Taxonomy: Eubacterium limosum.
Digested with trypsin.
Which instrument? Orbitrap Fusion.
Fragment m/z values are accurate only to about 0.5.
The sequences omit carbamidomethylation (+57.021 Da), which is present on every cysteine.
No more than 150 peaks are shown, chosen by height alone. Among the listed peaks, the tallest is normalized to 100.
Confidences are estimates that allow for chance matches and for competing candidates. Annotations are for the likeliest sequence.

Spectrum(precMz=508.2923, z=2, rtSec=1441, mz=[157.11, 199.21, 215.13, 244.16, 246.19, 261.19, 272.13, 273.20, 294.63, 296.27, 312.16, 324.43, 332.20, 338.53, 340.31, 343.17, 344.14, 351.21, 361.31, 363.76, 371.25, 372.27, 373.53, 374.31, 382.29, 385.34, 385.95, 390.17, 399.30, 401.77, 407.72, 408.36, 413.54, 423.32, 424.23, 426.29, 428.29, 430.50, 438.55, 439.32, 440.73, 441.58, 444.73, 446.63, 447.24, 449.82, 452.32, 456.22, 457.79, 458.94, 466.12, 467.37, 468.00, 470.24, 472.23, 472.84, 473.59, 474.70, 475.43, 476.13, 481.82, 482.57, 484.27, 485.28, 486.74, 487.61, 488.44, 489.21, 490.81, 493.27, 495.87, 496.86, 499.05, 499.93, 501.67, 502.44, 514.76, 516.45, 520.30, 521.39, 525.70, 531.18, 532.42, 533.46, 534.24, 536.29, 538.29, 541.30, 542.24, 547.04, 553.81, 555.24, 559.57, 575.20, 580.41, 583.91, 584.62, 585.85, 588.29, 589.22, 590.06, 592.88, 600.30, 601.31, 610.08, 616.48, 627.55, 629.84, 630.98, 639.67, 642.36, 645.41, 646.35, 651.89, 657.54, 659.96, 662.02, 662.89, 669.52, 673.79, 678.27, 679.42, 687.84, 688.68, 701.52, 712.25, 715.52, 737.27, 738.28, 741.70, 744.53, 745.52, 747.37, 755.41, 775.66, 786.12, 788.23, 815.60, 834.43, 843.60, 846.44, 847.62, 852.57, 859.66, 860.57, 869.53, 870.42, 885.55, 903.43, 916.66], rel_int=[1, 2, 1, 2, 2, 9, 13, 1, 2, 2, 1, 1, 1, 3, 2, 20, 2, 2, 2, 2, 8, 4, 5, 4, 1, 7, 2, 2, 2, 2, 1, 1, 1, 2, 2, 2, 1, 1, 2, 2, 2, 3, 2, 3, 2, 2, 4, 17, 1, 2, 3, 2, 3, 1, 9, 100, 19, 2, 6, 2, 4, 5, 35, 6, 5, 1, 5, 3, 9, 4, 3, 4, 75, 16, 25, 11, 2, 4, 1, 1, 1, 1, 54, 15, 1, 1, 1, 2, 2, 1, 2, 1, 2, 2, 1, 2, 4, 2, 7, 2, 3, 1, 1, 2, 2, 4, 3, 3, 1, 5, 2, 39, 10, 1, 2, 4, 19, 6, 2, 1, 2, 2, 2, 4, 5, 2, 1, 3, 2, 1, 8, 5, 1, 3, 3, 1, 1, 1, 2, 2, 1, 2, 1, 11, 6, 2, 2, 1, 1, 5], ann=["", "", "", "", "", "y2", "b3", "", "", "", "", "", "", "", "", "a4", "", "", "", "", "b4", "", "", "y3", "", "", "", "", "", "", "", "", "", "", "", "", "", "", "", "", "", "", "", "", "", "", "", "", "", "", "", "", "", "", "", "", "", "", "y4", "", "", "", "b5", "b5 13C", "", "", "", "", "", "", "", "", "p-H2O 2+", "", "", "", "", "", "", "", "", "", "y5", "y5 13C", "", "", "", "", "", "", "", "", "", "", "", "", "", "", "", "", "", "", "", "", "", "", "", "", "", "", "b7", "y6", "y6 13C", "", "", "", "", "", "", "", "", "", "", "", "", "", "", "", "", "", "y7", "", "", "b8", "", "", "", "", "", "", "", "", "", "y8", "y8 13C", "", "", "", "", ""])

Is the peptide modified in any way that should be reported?
Nope.

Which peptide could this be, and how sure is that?
VGDVLGTINK
Match confidence: 99%

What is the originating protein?
Ribulokinase (araB_3, A0A6N3GKM8), residues 216 to 225; number of other genes with the same peptide: 1.

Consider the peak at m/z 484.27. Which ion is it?
Assignment for m/z 484.27: b5, i.e. the first 5 residues (VGDVL), charge 1+.

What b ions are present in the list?
b3, b4, b5, b7 and b8.

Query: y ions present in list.
y2, y3, y4, y5, y6, y7 and y8.